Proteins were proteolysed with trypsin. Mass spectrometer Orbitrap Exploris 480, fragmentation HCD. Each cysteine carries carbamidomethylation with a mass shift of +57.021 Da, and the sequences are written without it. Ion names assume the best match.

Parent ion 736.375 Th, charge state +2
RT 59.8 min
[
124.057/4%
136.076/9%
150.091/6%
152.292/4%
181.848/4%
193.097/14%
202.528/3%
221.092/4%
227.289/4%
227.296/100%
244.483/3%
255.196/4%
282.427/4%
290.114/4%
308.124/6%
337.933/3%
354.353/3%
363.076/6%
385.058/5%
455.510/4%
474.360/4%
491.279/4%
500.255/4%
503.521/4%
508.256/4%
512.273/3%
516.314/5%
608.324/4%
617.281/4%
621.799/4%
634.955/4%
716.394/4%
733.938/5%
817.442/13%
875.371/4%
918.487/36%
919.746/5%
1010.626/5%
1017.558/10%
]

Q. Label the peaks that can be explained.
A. 516.31 = y4 | 716.39 = y6 +AE | 817.44 = y7 +T | 918.49 = y8 +T | 1017.56 = y9 +V | 221.09 = b2 +GY | 308.12 = b3 +S | 290.11 = b3-H2O | 193.10 = a2 | 136.08 = imm Y

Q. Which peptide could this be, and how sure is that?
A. GYSFVTTAEREIV
Confidence in the match: near certain

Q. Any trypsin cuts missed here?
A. Missed cleavages: 1; C-terminal to R10.

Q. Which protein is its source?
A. Actin, alpha skeletal muscle (ACTA1, P68133), residues 199 to 211 (shared; other genes: 3).

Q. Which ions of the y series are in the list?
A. y4, y6, y7, y8 and y9.